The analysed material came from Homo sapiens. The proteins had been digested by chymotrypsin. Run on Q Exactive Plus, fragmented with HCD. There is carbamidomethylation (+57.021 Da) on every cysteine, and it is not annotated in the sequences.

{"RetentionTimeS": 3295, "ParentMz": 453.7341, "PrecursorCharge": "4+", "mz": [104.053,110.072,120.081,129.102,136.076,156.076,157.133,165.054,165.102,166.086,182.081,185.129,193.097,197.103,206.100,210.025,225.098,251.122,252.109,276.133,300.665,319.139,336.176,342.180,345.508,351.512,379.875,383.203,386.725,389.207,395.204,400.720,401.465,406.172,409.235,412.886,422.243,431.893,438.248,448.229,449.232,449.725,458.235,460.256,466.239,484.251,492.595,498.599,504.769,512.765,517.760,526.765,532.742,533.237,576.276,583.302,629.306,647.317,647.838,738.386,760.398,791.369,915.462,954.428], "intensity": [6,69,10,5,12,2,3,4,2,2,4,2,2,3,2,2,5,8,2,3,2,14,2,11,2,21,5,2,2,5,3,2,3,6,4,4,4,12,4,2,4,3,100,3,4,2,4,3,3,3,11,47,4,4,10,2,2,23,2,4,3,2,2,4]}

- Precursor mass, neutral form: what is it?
  Neutral mass: 1810.907 Da; formula: (m/z − 1.00728) × 4.

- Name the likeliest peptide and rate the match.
  RRGTESLDHLAGLSHY, firm, 99%

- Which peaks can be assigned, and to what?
  - 182.081: y1
- 319.139: y2
- 406.172: y3
- 576.276: y5
- 647.317: y6
- 760.398: y7
- 449.232: y8^2+
- 300.665: b5^2+
- 400.720: b7^2+
- 915.462: b8
- 458.235: b8^2+
- 526.765: b9^2+
- 351.512: b9^3+
- 583.302: b10^2+
- 389.207: b10^3+
- 412.886: b11^3+
- 431.893: b12^3+
- 498.599: b14^3+
- 629.306: y6-H2O
- 449.725: b8-NH3^2+
- 517.760: b9-H2O^2+
- 738.386: b14-H2O^2+
- 157.133: internal LA-CO
- 185.129: internal LA
- 197.103: internal SH-CO
- 225.098: internal SH
- 395.204: internal GLSH
- 110.072: Imm-H
- 136.076: Imm-Y

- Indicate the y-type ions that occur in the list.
  y1, y2, y3, y5, y6, y7 and y8.

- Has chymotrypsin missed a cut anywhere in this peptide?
  3 missed, following L7, L10 and L13.